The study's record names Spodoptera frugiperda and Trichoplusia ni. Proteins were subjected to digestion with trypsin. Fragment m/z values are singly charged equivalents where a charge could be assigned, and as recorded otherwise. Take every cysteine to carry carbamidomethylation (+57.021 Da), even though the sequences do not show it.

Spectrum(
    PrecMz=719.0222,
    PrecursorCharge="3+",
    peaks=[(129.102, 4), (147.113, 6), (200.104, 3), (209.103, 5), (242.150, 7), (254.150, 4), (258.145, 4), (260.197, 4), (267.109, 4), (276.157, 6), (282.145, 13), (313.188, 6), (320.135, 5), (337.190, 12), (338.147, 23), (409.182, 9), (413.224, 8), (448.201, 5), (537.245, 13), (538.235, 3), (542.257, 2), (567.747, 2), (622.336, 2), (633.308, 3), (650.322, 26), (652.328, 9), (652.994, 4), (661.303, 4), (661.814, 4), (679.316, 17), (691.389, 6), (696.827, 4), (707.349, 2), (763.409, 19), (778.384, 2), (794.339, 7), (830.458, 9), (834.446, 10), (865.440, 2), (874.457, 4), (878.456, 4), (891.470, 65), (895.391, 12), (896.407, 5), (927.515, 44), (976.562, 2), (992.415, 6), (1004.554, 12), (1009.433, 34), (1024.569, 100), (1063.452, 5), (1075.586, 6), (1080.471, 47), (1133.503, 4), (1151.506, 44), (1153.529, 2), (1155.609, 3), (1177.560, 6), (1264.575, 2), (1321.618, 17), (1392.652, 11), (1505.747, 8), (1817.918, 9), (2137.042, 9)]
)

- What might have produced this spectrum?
  AEHAQLLAGLAANTDHEHEK
Chance of being right: 99%
Lower-ranked matches: none in contention

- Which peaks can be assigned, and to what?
  147.113 (y1) | 276.157 (y2) | 542.257 (y4) | 679.316 (y5) | 794.339 (y6) | 895.391 (y7) | 448.201 (y7(2+)) | 1009.433 (y8) | 1080.471 (y9) | 1151.506 (y10) | 1264.575 (y11) | 1321.618 (y12) | 661.303 (y12(2+)) | 1392.652 (y13) | 696.827 (y13(2+)) | 1505.747 (y14) | 1817.918 (y17) | 652.328 (y18(3+)) | 338.147 (b3) | 409.182 (b4) | 537.245 (b5) | 650.322 (b6) | 763.409 (b7) | 834.446 (b8) | 891.470 (b9) | 1004.554 (b10) | 1075.586 (b11) | 129.102 (y1-H2O) | 258.145 (y2-H2O) | 992.415 (y8-NH3) | 1063.452 (y9-NH3) | 1133.503 (y10-H2O) | 567.747 (y10-NH3(2+)) | 865.440 (y16-NH3(2+)) | 320.135 (b3-H2O) | 633.308 (b6-NH3) | 976.562 (a10) | 200.104 (internal AQ) | 209.103 (internal HA) | 242.150 (internal QL) | 267.109 (internal EH) | 313.188 (internal AQL)